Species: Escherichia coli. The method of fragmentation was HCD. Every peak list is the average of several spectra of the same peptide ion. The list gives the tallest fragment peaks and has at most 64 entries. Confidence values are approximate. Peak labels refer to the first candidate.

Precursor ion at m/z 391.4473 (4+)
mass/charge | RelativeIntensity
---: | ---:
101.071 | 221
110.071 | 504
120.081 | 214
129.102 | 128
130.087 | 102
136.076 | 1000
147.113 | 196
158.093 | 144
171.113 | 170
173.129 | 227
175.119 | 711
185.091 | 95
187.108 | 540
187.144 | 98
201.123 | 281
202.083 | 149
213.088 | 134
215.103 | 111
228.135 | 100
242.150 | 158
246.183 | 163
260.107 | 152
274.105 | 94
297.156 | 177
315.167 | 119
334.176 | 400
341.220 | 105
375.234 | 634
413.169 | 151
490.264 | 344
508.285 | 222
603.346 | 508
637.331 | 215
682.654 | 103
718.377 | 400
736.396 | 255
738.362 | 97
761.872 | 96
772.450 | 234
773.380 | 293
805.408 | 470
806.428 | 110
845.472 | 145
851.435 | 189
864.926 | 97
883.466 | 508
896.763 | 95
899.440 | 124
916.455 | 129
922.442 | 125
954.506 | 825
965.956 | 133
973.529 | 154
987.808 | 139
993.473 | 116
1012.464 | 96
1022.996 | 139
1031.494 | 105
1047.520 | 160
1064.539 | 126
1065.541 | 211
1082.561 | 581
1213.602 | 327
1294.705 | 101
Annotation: 175.119 y1, 508.285 y4, 637.331 y5, 736.396 y6, 883.466 y7, 954.506 y8, 1082.561 y9, 171.113 b2, 334.176 b3, 158.093 y1-NH3, 718.377 y6-H2O, 1064.539 y9-H2O, 1065.541 y9-NH3, 101.071 immonium Q, 120.081 immonium F, 136.076 immonium Y
Sequences that fit:
1) LGYM[+15.9949]QAFVEYGIR - near certain, 99%
Molecular formula: C72H107N17O20S
Intensity explained: 41%
Protein: UTP--glucose-1-phosphate uridylyltransferase (galU, P0AEP3)
Residues: 270-282
Species: Escherichia coli